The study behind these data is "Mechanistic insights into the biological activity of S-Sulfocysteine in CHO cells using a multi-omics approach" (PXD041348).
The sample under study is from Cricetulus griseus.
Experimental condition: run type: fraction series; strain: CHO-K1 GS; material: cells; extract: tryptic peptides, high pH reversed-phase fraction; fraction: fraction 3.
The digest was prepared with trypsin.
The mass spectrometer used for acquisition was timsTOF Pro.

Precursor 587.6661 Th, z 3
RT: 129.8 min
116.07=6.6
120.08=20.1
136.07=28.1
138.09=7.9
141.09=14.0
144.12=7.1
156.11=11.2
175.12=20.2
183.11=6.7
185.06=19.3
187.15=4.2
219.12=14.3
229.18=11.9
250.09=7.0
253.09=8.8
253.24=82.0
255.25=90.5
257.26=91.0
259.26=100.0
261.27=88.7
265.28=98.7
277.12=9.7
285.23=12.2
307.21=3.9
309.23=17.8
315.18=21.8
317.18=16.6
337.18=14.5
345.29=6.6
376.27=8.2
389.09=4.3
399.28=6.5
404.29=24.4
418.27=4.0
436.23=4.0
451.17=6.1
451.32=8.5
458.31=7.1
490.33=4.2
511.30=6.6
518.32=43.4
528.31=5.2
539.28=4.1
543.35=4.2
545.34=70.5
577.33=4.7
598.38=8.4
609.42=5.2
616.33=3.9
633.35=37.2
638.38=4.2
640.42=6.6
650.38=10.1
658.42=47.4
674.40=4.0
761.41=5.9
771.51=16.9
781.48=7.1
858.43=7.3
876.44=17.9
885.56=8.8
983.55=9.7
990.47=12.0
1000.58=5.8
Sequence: (tmtpro)-VNDQDNLISGILR (99%)
Formula: C69[13C]7H130N20[15N]2O25 | Monoisotopic mass: 1759.9753 Da | Error: +0.7 ppm | Share of listed intensity explained: 28% | Bond coverage: 10 of 12 | Species: Cricetulus griseus | Observed mass: 1759.976 Da
Peak labels:
116.07=6.6 (n/a)
120.08=20.1 (n/a)
136.07=28.1 (n/a)
138.09=7.9 (n/a)
141.09=14.0 (n/a)
144.12=7.1 (n/a)
156.11=11.2 (n/a)
175.12=20.2 (y1)
183.11=6.7 (n/a)
185.06=19.3 (n/a)
187.15=4.2 (n/a)
219.12=14.3 (n/a)
229.18=11.9 (n/a)
250.09=7.0 (n/a)
253.09=8.8 (n/a)
253.24=82.0 (n/a)
255.25=90.5 (n/a)
257.26=91.0 (n/a)
259.26=100.0 (n/a)
261.27=88.7 (n/a)
265.28=98.7 (n/a)
277.12=9.7 (n/a)
285.23=12.2 (n/a)
307.21=3.9 (n/a)
309.23=17.8 (n/a)
315.18=21.8 (n/a)
317.18=16.6 (n/a)
337.18=14.5 (n/a)
345.29=6.6 (n/a)
376.27=8.2 (n/a)
389.09=4.3 (n/a)
399.28=6.5 (n/a)
404.29=24.4 (b1)
418.27=4.0 (n/a)
436.23=4.0 (n/a)
451.17=6.1 (n/a)
451.32=8.5 (n/a)
458.31=7.1 (y4)
490.33=4.2 (a2)
511.30=6.6 (n/a)
518.32=43.4 (b2)
528.31=5.2 (y5-NH3)
539.28=4.1 (n/a)
543.35=4.2 (n/a)
545.34=70.5 (y5)
577.33=4.7 (n/a)
598.38=8.4 (n/a)
609.42=5.2 (n/a)
616.33=3.9 (b3-NH3)
633.35=37.2 (b3)
638.38=4.2 (n/a)
640.42=6.6 (y6-H2O)
650.38=10.1 (n/a)
658.42=47.4 (y6)
674.40=4.0 (n/a)
761.41=5.9 (b4)
771.51=16.9 (y7)
781.48=7.1 (n/a)
858.43=7.3 (b5-H2O)
876.44=17.9 (b5)
885.56=8.8 (y8)
983.55=9.7 (y9-NH3)
990.47=12.0 (b6)
1000.58=5.8 (y9)